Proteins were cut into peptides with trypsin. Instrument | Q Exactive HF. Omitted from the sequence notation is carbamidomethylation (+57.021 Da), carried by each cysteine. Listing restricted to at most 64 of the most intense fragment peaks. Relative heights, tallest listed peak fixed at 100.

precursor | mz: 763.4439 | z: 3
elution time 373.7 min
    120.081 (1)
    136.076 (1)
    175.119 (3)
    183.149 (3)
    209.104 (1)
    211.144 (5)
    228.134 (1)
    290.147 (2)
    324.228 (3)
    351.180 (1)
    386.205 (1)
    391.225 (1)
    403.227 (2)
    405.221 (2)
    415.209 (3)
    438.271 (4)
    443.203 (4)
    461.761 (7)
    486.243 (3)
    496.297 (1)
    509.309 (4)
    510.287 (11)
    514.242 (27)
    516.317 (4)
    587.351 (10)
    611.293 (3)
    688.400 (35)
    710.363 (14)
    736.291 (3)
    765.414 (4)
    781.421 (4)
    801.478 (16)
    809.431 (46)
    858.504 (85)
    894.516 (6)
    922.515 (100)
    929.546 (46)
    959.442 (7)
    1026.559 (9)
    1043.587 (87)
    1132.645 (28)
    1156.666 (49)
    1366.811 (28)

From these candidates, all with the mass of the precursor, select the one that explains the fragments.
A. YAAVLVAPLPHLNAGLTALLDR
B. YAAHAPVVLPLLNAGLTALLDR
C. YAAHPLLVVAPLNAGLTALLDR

Choice B (YAAHAPVVLPLLNAGLTALLDR). Tally of matched b and y ions: 13 for A, 22 for B and 13 for C.

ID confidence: firm
Annotation:
y1 +R 175.119
y2 +D 290.147
y3 +L 403.227
y4 +L 516.317
y5 +A 587.351
y6 +T 688.400
y7 +L 801.478
y8 +G 858.504
y9 +A 929.546
y10 +N 1043.587
y11 +L 1156.666
y13 +PL 1366.811
b4 443.203
b5 +A 514.242
b6 +P 611.293
b7 +V 710.363
b8 +V 809.431
b8^2 405.221
b9 +L 922.515
b9^2 461.761
b10^2 +P 510.287
b11 +L 1132.645
y3-NH3 386.205
y10-NH3 1026.559
a4 415.209
a5 486.243
a9 894.516
int(LP-CO) 183.149
int(AH) 209.104
int(LP) 211.144
int(LN) 228.134
int(LPL) 324.228
int(AAHA) 351.180
int(PLLN) 438.271
int(PLLNA) 509.309
Y immonium 136.076